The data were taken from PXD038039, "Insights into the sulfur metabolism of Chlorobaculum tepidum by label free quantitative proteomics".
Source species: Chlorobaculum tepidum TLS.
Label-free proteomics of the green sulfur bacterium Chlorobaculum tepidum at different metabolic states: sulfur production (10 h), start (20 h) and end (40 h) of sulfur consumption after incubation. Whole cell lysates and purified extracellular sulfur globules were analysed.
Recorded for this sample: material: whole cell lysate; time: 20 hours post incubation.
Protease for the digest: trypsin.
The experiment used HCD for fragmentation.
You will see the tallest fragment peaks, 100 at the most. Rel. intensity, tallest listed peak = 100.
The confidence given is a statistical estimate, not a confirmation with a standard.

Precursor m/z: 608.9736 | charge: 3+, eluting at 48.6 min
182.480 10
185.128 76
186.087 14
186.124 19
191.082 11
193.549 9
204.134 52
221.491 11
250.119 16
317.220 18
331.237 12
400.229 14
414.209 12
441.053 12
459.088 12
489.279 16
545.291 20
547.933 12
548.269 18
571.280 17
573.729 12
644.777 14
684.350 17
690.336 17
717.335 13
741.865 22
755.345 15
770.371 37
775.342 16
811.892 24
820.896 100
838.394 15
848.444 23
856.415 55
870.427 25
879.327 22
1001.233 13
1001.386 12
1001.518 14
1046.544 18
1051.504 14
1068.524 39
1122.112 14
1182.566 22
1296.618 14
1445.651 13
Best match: none found
Precursor neutral mass: 1823.899 Da